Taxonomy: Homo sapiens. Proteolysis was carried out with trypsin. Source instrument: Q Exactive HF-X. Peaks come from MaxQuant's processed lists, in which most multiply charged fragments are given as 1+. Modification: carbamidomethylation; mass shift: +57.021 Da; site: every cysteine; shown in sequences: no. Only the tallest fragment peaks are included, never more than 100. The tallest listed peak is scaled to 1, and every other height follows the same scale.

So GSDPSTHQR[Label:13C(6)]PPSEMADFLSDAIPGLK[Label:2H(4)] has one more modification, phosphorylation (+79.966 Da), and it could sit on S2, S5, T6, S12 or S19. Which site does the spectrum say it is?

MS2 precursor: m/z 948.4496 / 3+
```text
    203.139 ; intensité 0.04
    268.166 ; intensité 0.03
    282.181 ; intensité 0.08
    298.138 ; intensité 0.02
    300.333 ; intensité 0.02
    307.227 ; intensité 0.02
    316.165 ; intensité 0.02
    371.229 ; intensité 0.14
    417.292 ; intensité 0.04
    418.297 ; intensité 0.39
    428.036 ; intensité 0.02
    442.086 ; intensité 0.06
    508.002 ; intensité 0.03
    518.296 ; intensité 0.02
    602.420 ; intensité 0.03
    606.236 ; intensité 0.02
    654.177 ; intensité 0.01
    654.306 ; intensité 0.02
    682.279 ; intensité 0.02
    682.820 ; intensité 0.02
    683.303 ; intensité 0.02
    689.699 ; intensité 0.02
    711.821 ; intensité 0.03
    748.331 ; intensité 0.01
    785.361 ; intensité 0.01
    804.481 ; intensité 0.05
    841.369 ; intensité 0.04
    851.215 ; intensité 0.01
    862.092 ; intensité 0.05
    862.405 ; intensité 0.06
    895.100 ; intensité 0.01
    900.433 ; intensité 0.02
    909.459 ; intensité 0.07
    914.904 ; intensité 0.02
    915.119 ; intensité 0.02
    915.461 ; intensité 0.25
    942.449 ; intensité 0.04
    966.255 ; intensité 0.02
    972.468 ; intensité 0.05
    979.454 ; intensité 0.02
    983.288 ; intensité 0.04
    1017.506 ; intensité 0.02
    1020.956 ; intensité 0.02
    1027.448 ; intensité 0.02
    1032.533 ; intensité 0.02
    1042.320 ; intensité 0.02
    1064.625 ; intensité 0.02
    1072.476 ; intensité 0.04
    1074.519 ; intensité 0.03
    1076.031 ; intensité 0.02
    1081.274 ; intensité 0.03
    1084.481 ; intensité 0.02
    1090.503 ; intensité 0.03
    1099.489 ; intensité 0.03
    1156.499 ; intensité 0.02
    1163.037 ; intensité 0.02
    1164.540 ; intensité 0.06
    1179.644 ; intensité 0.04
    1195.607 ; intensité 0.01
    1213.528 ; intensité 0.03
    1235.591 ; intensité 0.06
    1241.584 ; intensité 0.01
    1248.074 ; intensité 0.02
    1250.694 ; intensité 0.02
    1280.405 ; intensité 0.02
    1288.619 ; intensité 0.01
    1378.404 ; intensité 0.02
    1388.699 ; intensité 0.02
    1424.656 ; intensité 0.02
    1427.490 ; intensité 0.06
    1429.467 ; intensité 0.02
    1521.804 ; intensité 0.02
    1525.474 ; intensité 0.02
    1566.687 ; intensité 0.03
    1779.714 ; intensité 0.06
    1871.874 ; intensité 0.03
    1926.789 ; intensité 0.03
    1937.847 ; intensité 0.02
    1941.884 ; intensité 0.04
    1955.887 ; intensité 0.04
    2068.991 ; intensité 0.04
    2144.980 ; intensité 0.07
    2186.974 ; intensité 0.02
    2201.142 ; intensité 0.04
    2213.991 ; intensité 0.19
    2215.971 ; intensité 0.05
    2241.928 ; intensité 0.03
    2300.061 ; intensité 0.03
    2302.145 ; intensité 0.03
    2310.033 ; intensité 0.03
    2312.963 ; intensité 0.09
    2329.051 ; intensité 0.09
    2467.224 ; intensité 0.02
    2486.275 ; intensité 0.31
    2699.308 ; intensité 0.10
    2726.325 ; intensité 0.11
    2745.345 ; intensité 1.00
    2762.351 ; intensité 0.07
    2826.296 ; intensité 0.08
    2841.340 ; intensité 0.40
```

Modification at S12 explains b7 at 682.279, b9 at 972.468 and y17 at 1871.874; modification at T6 does not. Take b7 at 682.279, b9 at 972.468 and y17 at 1871.874: this evidence fits S12 and not S5. S12 accounts for y8 at 804.481, b16 at 1779.714 and b17 at 1926.789, which S19 cannot do. Modification site S12, peptide GSDPSTHQR[Label:13C(6)]PPS[Phospho]EMADFLSDAIPGLK[Label:2H(4)].

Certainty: 0.99
Labelled peaks: internal-IPG = 268.17, internal-AIP = 282.18, y4 = 418.30, y6 = 602.42, b7 = 682.28, b13-H3PO4++ = 682.82, b14-H3PO4++ = 748.33, y8 = 804.48, b16-H3PO4++ = 841.37, y23+++ = 862.09, y24+++ = 900.43, b17-H3PO4++ = 914.90, precursor-H2O+++ = 942.45, b9 = 972.47, y18++ = 1017.51, y10 = 1064.63, b20-H3PO4++ = 1072.48, b22-H3PO4++ = 1164.54, b22++ = 1213.53, b12-H3PO4 = 1235.59, b24-H3PO4++ = 1241.58, y12 = 1250.69, b16 = 1779.71, y17 = 1871.87, b17 = 1926.79, b18-H3PO4 = 1941.88, y20-H3PO4 = 2201.14, b20 = 2241.93, b21 = 2312.96, y23-H3PO4 = 2486.28, y24 = 2699.31